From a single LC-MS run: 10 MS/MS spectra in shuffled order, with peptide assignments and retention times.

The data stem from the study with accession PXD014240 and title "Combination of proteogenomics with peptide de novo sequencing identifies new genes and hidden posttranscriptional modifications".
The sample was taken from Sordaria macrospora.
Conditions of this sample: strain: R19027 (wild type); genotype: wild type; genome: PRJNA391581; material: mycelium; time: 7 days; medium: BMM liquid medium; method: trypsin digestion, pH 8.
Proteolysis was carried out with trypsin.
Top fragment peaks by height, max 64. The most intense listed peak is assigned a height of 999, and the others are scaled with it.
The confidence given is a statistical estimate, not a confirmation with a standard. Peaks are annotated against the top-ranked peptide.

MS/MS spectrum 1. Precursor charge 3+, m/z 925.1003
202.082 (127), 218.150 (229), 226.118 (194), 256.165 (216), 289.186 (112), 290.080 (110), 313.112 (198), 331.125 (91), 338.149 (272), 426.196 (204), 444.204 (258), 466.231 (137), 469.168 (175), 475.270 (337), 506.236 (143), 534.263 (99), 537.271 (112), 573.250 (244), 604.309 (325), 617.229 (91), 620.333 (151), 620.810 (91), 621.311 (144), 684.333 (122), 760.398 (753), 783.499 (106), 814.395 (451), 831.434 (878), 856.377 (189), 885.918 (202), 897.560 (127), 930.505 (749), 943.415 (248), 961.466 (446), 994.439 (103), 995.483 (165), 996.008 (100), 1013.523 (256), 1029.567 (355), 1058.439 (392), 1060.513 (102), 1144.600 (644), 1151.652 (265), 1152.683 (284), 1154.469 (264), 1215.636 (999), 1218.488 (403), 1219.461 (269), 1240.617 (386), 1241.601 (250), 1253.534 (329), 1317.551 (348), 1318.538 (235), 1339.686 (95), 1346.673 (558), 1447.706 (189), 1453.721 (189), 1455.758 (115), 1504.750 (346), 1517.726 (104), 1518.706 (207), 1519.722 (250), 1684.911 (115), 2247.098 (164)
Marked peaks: 218.150 is y2, 466.231 is y4, 537.271 is y5, 684.333 is y6, 856.377 is y8, 943.415 is y9, 1058.439 is y10, 1218.488 is y11, 1317.551 is y12, 331.125 is b3, 444.204 is b4, 573.250 is b5, 814.395 is b7, 1013.523 is b9, 994.439 is y10-CH4SO, 1154.469 is y11-CH4SO, 313.112 is b3-H2O, 426.196 is b4-H2O, 1240.617 is b12-H2O, 1241.601 is b12-NH3, 620.810 is b12-H2O 2+, 621.311 is b12-NH3 2+, 1339.686 is b13-H2O
Peptide matches: {"(ac)-SNSLEQLKASGTVVVC(cam)DSGDFATM(ox)AK": "90%"}
Apparently also in the isolation window: SNGSGTMADVVAGVEWAAK, charge 2, m/z 925.44; its peaks: 202.082 is b2, 289.186 is y3, 604.309 is y5, 760.398 is y7, 831.434 is y8, 930.505 is y9, 1029.567 is y10, 1144.600 is y11, 1215.636 is y12, 1346.673 is y13, 1504.750 is y15
RT (min): 69.1

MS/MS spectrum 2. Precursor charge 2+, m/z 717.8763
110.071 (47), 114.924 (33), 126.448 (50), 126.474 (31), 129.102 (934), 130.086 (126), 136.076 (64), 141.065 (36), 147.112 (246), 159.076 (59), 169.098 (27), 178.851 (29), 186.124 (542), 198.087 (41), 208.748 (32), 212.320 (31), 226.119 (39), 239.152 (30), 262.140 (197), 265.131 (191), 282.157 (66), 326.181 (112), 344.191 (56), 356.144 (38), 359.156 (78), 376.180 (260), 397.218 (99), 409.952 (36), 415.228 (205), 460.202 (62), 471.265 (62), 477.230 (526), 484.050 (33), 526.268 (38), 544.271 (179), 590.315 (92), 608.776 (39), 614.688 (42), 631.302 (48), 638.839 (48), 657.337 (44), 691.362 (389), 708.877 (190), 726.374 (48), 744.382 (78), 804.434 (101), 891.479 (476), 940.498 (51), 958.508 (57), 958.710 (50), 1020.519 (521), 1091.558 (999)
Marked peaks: 147.112 is y1, 262.140 is y2, 376.180 is y3, 477.230 is y4, 590.315 is y5, 691.362 is y6, 804.434 is y7, 891.479 is y8, 1020.519 is y9, 1091.558 is y10, 638.839 is y12 2+, 159.076 is b2, 344.191 is b4, 415.228 is b5, 544.271 is b6, 631.302 is b7, 744.382 is b8, 958.508 is b10, 129.102 is y1-H2O, 130.086 is y1-NH3, 359.156 is y3-NH3, 460.202 is y4-NH3, 141.065 is b2-H2O, 198.087 is b3-H2O, 326.181 is b4-H2O, 397.218 is b5-H2O, 526.268 is b6-H2O, 726.374 is b8-H2O, 940.498 is b10-H2O, 708.877 is p-H2O 2+, 186.124 is GK internal
Peptide matches: {"GTGKAESITITNDK": "99%"}
RT (min): 10.5

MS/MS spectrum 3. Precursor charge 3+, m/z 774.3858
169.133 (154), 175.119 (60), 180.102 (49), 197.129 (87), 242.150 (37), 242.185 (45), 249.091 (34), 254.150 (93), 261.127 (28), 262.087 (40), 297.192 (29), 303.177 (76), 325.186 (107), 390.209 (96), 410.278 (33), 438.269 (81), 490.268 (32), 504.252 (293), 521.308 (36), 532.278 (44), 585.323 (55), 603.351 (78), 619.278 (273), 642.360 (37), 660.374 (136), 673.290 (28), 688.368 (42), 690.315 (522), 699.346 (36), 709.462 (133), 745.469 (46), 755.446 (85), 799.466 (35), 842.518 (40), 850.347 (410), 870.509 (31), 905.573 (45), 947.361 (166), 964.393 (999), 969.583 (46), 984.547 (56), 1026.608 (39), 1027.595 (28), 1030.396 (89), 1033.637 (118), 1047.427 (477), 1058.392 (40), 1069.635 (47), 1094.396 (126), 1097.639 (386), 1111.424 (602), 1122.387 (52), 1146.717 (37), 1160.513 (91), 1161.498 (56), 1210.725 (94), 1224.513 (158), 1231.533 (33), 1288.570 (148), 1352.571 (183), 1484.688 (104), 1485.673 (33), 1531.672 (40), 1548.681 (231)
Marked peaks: 175.119 is y1, 303.177 is y3, 390.209 is y4, 504.252 is y5, 619.278 is y6, 690.315 is y7, 850.347 is y8, 964.393 is y9, 1111.424 is y10, 1224.513 is y11, 1352.571 is y13, 1548.681 is y15, 242.185 is b2, 490.268 is b4, 603.351 is b5, 660.374 is b6, 870.509 is b8, 969.583 is b9, 1026.608 is b10, 1097.639 is b11, 1210.725 is b12, 673.290 is y7-NH3, 947.361 is y9-NH3, 1047.427 is y10-CH4SO, 1094.396 is y10-NH3, 1160.513 is y11-CH4SO, 1288.570 is y13-CH4SO, 1484.688 is y15-CH4SO, 1531.672 is y15-NH3, 642.360 is b6-H2O, 709.462 is b7-CH4SO, 755.446 is b7-H2O, 1033.637 is b11-CH4SO, 1146.717 is b12-CH4SO, 842.518 is a8, 169.133 is PV-CO internal, 197.129 is PV internal, 242.150 is GAI internal, 249.091 is M(ox)T internal, 254.150 is PVG internal, 261.127 is IM(ox) internal, 262.087 is M(ox)N internal, 325.186 is PVGA internal, 438.269 is PVGAI internal
Peptide matches: {"LKM(ox)TLGLPVGAIM(ox)NC(cam)ADNSGAR": "99%"}
RT (min): 51.2

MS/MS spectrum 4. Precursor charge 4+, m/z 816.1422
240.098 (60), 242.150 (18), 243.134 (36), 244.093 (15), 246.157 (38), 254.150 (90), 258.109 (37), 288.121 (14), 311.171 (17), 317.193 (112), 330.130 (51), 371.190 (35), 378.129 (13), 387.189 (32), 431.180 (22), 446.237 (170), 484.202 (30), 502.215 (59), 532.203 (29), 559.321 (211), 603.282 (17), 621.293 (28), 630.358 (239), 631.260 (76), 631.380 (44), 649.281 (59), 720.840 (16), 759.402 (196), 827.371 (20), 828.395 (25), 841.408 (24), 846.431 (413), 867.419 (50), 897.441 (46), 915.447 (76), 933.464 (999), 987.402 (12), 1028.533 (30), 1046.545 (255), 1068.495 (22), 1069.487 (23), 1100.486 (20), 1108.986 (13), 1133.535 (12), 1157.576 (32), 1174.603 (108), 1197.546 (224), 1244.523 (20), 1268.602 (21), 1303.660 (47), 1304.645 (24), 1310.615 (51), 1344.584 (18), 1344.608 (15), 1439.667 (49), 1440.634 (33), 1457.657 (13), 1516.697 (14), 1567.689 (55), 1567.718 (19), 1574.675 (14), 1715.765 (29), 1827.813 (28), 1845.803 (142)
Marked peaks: 246.157 is y2, 317.193 is y3, 446.237 is y4, 559.321 is y5, 630.358 is y6, 759.402 is y7, 846.431 is y8, 933.464 is y9, 1046.545 is y10, 1174.603 is y11, 1303.660 is y12, 387.189 is b4, 502.215 is b5, 649.281 is b6, 1845.803 is b16, 915.447 is y9-H2O, 1028.533 is y10-H2O, 1157.576 is y11-NH3, 254.150 is b3-H2O, 484.202 is b5-H2O, 841.408 is b8-H2O, 1827.813 is b16-H2O, 621.293 is a6, 240.098 is EQ-H2O internal, 242.150 is QL internal, 243.134 is EL internal, 244.093 is NE internal, 258.109 is EQ internal, 288.121 is SEA internal, 330.130 is VDD internal, 371.190 is LEQ internal, 378.129 is DDF internal, 431.180 is TVDD internal
Peptide matches: {"ATVDDFPLC(cam)IHM(ox)VSNELEQLSSEALEAAR": "99%"}
RT (min): 105.0

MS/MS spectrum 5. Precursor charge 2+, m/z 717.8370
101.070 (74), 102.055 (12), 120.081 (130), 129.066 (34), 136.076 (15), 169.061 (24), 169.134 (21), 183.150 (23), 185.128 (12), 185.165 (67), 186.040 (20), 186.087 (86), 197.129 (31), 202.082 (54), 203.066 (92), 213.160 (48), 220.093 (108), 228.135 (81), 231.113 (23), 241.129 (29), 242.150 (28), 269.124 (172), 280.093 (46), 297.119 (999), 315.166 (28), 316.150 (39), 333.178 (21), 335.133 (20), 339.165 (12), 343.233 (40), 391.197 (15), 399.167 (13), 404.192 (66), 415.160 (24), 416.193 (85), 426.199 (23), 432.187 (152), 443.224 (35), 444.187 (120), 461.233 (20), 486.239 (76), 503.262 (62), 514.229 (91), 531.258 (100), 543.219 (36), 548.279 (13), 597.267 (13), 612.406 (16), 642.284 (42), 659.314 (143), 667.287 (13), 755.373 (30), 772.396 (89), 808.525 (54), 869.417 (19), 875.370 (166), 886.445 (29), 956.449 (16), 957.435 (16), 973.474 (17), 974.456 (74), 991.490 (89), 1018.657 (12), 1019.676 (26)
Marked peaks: 220.093 is y2, 333.178 is y3, 461.233 is y4, 991.490 is y9, 169.061 is b2, 297.119 is b3, 444.187 is b4, 875.370 is b8, 974.456 is b9, 202.082 is y2-H2O, 203.066 is y2-NH3, 315.166 is y3-H2O, 316.150 is y3-NH3, 443.224 is y4-H2O, 973.474 is y9-H2O, 280.093 is b3-NH3, 269.124 is a3, 416.193 is a4, 186.087 is GQ internal, 228.135 is VQ internal, 242.150 is QL internal, 391.197 is YVQ internal, 432.187 is PGNY internal, 531.258 is PGNYV internal, 659.314 is PGNYVQ internal, 101.070 is Q immonium, 120.081 is F immonium, 136.076 is Y immonium
Peptide matches: {"(pyro)-QGQFPGNYVQLNS": "99%"}
RT (min): 87.8

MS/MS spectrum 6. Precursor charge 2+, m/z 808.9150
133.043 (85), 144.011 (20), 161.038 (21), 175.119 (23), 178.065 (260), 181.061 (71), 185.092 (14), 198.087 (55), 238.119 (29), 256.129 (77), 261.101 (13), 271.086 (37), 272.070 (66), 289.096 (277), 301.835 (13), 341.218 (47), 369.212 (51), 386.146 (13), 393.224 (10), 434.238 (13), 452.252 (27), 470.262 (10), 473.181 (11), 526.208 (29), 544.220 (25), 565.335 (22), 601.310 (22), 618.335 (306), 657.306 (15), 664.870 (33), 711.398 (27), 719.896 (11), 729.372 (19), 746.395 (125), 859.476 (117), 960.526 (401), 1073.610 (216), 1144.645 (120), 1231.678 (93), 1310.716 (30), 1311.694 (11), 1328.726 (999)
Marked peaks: 175.119 is y1, 393.224 is y3, 618.335 is y5, 746.395 is y6, 859.476 is y7, 960.526 is y8, 1073.610 is y9, 1144.645 is y10, 1231.678 is y11, 1328.726 is y12, 664.870 is y12 2+, 289.096 is b2, 386.146 is b3, 473.181 is b4, 544.220 is b5, 657.306 is b6, 601.310 is y5-NH3, 729.372 is y6-NH3, 1310.716 is y12-H2O, 1311.694 is y12-NH3, 719.896 is y13-H2O 2+, 271.086 is b2-H2O, 272.070 is b2-NH3, 526.208 is b5-H2O, 133.043 is a1, 261.101 is a2, 185.092 is PS internal, 238.119 is PSA-H2O internal, 256.129 is PSA internal, 369.212 is PSAI internal, 470.262 is PSAIT internal
Peptide matches: {"C(cam)QPSAITLQPQAFR": "99%"}
RT (min): 52.4

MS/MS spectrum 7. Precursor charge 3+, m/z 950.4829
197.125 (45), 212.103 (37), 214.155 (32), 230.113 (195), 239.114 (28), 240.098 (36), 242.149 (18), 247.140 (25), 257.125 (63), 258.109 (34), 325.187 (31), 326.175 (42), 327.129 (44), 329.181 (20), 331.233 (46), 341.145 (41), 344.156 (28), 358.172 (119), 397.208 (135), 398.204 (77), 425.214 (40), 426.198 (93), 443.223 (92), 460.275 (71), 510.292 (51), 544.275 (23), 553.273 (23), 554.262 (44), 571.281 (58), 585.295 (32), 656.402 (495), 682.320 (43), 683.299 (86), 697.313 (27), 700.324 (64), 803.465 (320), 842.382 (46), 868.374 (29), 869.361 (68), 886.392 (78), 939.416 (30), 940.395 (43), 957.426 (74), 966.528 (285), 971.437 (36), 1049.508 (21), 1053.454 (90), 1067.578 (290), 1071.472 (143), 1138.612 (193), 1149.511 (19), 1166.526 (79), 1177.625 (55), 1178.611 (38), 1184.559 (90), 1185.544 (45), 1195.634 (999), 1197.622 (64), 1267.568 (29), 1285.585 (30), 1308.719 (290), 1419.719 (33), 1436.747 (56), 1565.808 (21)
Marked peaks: 331.233 is y3, 460.275 is y4, 656.402 is y6, 803.465 is y7, 966.528 is y8, 1067.578 is y9, 1138.612 is y10, 1195.634 is y11, 1308.719 is y12, 230.113 is b2, 344.156 is b3, 443.223 is b4, 571.281 is b5, 700.324 is b6, 886.392 is b8, 957.426 is b9, 1071.472 is b11, 1184.559 is b12, 1285.585 is b13, 1177.625 is y11-H2O, 1178.611 is y11-NH3, 212.103 is b2-H2O, 327.129 is b3-NH3, 425.214 is b4-H2O, 426.198 is b4-NH3, 553.273 is b5-H2O, 554.262 is b5-NH3, 682.320 is b6-H2O, 683.299 is b6-NH3, 868.374 is b8-H2O, 869.361 is b8-NH3, 939.416 is b9-H2O, 940.395 is b9-NH3, 1053.454 is b11-H2O, 214.155 is QI-CO internal, 240.098 is QE-H2O internal, 242.149 is QI internal, 257.125 is QQ internal, 258.109 is QE internal, 329.181 is GGIT internal, 358.172 is TQQ internal, 397.208 is PVEA internal, 510.292 is PVEAI internal
Peptide matches: {"QTNVQEGEAGGITQQIGATYFPVEAIK": "99%"}
RT (min): 77.3

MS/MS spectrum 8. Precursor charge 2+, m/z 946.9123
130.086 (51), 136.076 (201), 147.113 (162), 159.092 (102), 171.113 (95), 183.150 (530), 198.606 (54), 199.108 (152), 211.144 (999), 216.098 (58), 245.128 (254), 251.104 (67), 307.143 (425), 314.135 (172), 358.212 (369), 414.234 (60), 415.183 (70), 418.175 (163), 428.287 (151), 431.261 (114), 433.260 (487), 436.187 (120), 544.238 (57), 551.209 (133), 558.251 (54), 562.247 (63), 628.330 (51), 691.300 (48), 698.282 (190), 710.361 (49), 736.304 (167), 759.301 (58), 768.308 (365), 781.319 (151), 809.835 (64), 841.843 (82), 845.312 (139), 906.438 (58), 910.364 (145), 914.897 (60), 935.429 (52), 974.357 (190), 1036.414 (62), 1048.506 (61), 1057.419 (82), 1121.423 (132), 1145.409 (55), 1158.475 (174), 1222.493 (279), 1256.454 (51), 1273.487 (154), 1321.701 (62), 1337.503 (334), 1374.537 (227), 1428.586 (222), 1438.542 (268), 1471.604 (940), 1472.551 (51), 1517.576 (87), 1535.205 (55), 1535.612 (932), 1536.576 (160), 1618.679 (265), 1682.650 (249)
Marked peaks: 147.113 is y1, 307.143 is y2, 436.187 is y3, 551.209 is y4, 698.282 is y5, 845.312 is y6, 974.357 is y7, 1121.423 is y8, 1222.493 is y9, 1337.503 is y10, 1438.542 is y11, 1535.612 is y12, 768.308 is y12 2+, 1682.650 is y13, 841.843 is y13 2+, 211.144 is b2, 358.212 is b3, 1048.506 is b9, 130.086 is y1-NH3, 418.175 is y3-H2O, 781.319 is y6-CH4SO, 910.364 is y7-CH4SO, 1158.475 is y9-CH4SO, 1471.604 is y12-CH4SO, 1517.576 is y12-H2O, 736.304 is y12-CH4SO 2+, 759.301 is y12-H2O 2+, 1618.679 is y13-CH4SO, 809.835 is y13-CH4SO 2+, 183.150 is a2, 171.113 is PT-CO internal, 199.108 is PT internal, 245.128 is PF internal, 314.135 is PTD internal, 415.183 is PTDT internal, 558.251 is PFPTD internal, 562.247 is PTDTF internal
Peptide matches: {"LPFPTDTFEM(ox)FDEC(cam)K": "99%"}
RT (min): 86.3

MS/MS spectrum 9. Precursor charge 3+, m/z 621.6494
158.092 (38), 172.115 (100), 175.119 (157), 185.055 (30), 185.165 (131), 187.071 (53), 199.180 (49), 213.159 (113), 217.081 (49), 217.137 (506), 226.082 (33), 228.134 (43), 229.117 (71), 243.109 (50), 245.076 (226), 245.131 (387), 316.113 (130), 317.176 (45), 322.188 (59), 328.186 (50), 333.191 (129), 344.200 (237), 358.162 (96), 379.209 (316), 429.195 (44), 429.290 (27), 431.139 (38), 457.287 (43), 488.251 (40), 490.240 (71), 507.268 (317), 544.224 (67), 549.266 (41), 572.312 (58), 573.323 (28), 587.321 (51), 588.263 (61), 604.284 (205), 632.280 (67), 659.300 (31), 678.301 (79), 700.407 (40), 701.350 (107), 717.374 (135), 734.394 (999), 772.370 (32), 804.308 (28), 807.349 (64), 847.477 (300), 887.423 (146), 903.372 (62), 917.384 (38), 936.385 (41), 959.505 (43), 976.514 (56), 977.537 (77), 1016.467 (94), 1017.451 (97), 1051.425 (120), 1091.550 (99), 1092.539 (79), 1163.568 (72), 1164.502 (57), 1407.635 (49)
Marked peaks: 175.119 is y1, 322.188 is y2, 379.209 is y3, 507.268 is y4, 734.394 is y6, 847.477 is y7, 976.514 is y8, 1091.550 is y9, 245.131 is b2, 344.200 is b3, 457.287 is b4, 572.312 is b5, 701.350 is b6, 887.423 is b8, 1016.467 is b9, 158.092 is y1-NH3, 490.240 is y4-NH3, 604.284 is y5-NH3, 717.374 is y6-NH3, 959.505 is y8-NH3, 217.137 is a2, 429.290 is a4, 187.071 is AD internal, 217.081 is DE-CO internal, 228.134 is LN internal, 229.117 is LD internal, 243.109 is NQ internal, 245.076 is DE internal, 316.113 is DEA internal, 328.186 is VLD internal, 358.162 is LDE internal, 429.195 is LDEA internal, 431.139 is DEAD internal
Peptide matches: {"MLVLDEADELLNQGFR": "99%"}
Apparently also in the isolation window: VLGVM(ox)ALLDEEETDWK, charge 3, m/z 621.97; its peaks: 213.159 is b2, 333.191 is y2, 549.266 is y4, 587.321 is b6, 700.407 is b7, 807.349 is y6, 1051.425 is y8, 1164.502 is y9
RT (min): 92.8

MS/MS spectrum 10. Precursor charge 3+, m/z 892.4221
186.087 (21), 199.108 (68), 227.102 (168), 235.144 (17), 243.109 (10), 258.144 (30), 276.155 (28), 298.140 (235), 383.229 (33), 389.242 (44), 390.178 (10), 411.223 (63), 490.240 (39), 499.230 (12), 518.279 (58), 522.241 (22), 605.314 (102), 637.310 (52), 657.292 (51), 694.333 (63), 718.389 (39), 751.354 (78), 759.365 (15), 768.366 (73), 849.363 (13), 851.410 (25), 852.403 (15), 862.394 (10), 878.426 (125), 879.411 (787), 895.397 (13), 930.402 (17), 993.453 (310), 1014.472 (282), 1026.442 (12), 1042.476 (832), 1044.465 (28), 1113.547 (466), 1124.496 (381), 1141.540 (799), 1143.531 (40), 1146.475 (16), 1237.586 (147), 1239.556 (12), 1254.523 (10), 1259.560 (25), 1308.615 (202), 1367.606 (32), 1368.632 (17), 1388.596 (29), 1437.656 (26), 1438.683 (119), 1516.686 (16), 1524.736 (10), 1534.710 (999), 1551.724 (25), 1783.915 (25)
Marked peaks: 276.155 is y2, 389.242 is y3, 518.279 is y4, 605.314 is y5, 718.389 is y6, 878.426 is y7, 993.453 is y8, 1124.496 is y9, 1237.586 is y10, 1308.615 is y11, 1437.656 is y12, 1534.710 is y13, 490.240 is b4, 637.310 is b5, 694.333 is b6, 751.354 is b7, 879.411 is b8, 1042.476 is b9, 1141.540 is b10, 1438.683 is b13, 258.144 is y2-H2O, 1516.686 is y13-H2O, 862.394 is b8-NH3, 851.410 is a8, 1014.472 is a9, 1113.547 is a10, 186.087 is GQ internal, 199.108 is PE-CO internal, 227.102 is PE internal, 243.109 is GGQ internal, 298.140 is PEA internal, 390.178 is FGGQ internal, 411.223 is PEAL internal, 657.292 is PEALMD internal
Peptide matches: {"RFGEFGGQYVPEALMDC(cam)LSELEK": "99%"}
RT (min): 93.0